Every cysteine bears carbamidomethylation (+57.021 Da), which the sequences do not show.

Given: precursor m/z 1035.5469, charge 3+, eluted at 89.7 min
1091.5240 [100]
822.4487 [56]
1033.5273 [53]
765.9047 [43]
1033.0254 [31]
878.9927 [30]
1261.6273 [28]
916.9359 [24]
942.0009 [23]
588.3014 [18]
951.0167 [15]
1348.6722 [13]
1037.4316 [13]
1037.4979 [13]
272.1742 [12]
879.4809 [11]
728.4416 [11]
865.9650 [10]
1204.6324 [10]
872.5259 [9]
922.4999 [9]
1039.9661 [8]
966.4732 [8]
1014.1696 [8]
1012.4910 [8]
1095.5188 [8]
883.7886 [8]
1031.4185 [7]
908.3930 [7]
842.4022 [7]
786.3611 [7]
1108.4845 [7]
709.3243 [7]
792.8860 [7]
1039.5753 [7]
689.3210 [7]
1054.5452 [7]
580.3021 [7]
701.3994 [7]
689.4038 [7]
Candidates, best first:
1. ELVSIFNDKELELLISGLPEIDFDDLK (prob. 90%)
Modified residues: none
Formula: C142H226N30O47
Monoisotopic mass: 3103.6217 Da
Error: -0.9 ppm
Intensity explained: 50%
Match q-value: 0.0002
Observed mass: 3103.619 Da
Fragment assignments:
588.30  b10 2+
765.90  b13 2+
822.45  b14 2+
878.99  b15 2+
922.50  b16 2+
942.00  b17-H2O 2+
951.02  b17 2+
1091.52  y9
1261.63  y11
1348.67  y12

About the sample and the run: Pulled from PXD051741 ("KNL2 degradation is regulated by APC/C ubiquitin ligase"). The biological material was derived from Arabidopsis thaliana. The proteins were cleaved with trypsin. Mass spectrometer used: maXis.